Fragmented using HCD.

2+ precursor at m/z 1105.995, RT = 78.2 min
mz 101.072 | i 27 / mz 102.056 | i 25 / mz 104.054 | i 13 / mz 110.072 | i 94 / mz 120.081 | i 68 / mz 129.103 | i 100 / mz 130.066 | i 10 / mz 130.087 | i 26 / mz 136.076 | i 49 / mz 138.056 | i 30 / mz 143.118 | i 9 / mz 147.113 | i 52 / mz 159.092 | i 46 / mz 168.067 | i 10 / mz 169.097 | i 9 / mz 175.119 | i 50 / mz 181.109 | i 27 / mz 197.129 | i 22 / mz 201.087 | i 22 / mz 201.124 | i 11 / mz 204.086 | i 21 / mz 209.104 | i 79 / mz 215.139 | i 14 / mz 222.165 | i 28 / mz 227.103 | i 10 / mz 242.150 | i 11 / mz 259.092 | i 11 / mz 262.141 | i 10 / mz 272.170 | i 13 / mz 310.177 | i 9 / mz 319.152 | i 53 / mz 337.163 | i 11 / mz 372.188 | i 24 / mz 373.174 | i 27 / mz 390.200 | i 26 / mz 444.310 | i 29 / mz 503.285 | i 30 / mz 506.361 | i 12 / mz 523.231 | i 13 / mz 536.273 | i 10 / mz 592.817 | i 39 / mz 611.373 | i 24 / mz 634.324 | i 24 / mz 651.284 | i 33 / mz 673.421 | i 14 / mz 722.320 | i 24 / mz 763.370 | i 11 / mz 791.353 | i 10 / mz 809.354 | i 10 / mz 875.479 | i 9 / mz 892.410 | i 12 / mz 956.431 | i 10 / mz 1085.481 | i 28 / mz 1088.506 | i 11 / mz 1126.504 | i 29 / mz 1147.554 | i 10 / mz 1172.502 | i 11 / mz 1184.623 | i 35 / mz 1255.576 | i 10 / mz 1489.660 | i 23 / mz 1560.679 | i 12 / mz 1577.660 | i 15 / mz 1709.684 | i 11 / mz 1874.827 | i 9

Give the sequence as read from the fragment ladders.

With m/z 1105.995 and charge 2+, the precursor has a neutral mass of 2209.975 Da.

From a start of water plus a proton (19.018), the y ions read from the C-terminal end:
y1 147.113: +128.095 = K
y2 262.141: +115.028 = D
y3 390.200: +128.059 = Q
y4 503.285: +113.085 = L/I
y5 634.324: +131.039 = M
y6 763.370: +129.046 = E
y7 892.410: +129.040 = E
y9 1126.504: +234.094 = a gap consistent with A + Y, or F + S, or H + P
y ion 1489.660: +363.156 = an unresolved gap
y ion 1560.679: +71.019 = A
MH+ - last y ion: 650.30 = an unresolved gap

The b ladder begins at 1.007 (a proton) and is read from the N-terminus:
b2 209.104: +208.097 = a gap consistent with A + H
b3 337.163: +128.059 = Q
b ion 523.231: +186.068 = a gap consistent with W, or A + D, or E + G
b ion 651.284: +128.053 = Q
b ion 722.320: +71.036 = A
b ion 809.354: +87.034 = S
b ion 956.431: +147.077 = F
b ion 1085.481: +129.050 = E
b ion 1172.502: +87.021 = S
b ion 1577.660: +405.158 = an unresolved gap

Across the two ladders, b 1172.502 to the complement of y 892.410: 147.08 = F

These singly charged ions give only part of the sequence: <208.097>Q<186.068>QASFESFEEMLQDK. Read L as L or I.

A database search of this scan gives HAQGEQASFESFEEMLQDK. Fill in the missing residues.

The gap of 208.097 is HA, calculated 208.096.
The gap of 186.068 is GE, calculated 186.064.
Total: 2209.959 Da calculated, 2209.975 Da from the precursor.

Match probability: 0.90
Assigned peaks: 147.11 -> y1, 262.14 -> y2, 390.20 -> y3, 503.29 -> y4, 634.32 -> y5, 763.37 -> y6, 892.41 -> y7, 1126.50 -> y9, 1489.66 -> y12, 1560.68 -> y13, 1874.83 -> y16, 209.10 -> b2, 337.16 -> b3, 523.23 -> b5, 651.28 -> b6, 722.32 -> b7, 809.35 -> b8, 956.43 -> b9, 1085.48 -> b10, 1172.50 -> b11, 1577.66 -> b14, 129.10 -> y1-H2O, 130.09 -> y1-NH3, 372.19 -> y3-H2O, 373.17 -> y3-NH3, 319.15 -> b3-H2O, 791.35 -> b8-H2O, 181.11 -> a2, 242.15 -> internal-LQ, 259.09 -> internal-EE, 101.07 -> immonium Q, 102.06 -> immonium E, 104.05 -> immonium M, 110.07 -> immonium H, 120.08 -> immonium F